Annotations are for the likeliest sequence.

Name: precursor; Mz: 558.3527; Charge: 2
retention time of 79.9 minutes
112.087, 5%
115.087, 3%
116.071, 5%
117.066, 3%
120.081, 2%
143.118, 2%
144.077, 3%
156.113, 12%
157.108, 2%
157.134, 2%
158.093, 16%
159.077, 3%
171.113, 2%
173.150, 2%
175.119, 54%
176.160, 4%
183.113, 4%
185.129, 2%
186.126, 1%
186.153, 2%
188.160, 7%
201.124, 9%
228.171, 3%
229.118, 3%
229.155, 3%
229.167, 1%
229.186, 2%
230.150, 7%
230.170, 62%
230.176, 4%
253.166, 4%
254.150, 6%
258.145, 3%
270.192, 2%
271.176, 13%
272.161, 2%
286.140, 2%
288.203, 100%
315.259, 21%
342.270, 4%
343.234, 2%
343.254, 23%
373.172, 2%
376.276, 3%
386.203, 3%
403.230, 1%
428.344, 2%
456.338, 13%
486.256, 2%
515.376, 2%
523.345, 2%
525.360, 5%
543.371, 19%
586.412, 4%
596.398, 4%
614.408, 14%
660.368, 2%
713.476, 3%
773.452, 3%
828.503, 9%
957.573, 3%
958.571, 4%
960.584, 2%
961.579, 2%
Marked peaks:
* 175.119 = y1 +R
* 288.203 = y2 +L
* 403.230 = y3 +D
* 660.368 = y6 +SAV
* 773.452 = y7 +L
* 343.254 = b1 +[+229.1629]-I
* 456.338 = b2 +L
* 543.371 = b3 +S
* 614.408 = b4 +A
* 713.476 = b5 +V
* 828.503 = b6 +D
* 157.108 = y1-H2O
* 158.093 = y1-NH3
* 270.192 = y2-H2O
* 271.176 = y2-NH3
* 386.203 = y3-NH3
* 525.360 = b3-H2O
* 596.398 = b4-H2O
* 315.259 = a1
* 428.344 = a2
* 515.376 = a3
* 586.412 = a4
* 143.118 = internal-AV-CO
* 159.077 = internal-SA
* 171.113 = internal-AV
* 183.113 = internal-LS-H2O
* 201.124 = internal-LS
* 229.118 = internal-DL
* 254.150 = internal-LSA-H2O
* 258.145 = internal-SAV
* 272.161 = internal-LSA
* 286.140 = internal-AVD
* 373.172 = internal-SAVD
* 112.087 = immonium R-NH3
* 230.170 = whole tag
Peptide candidates:
1. [+229.1629]-ILSAVDLR (99%)
Modifications: a TMT 6/10/11-plex tag on the N-terminus | Chemical formula: C47[13C]4H91N12[15N]O14 | Calculated monoisotopic mass: 1114.6913 Da | Intensity explained: 81% | Cleavages seen: 7 of 7 | Source protein: Metastasis-associated protein MTA3 (MTA1-like, A0A0B4KG70) | Position in protein: 841-848 | Organism: Drosophila melanogaster | Precursor neutral mass: 1114.691 Da

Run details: Taxon: Drosophila melanogaster. The sample: material: whole embryos; time: 3-5 h after egg laying (post-MZT); extract: iPOND streptavidin pull-down of EdU-labelled nascent chromatin; multiplexed conditions: EdU pulse and thymidine chase replicates. The protease used was trypsin. Tandem mass spectra were obtained by HCD.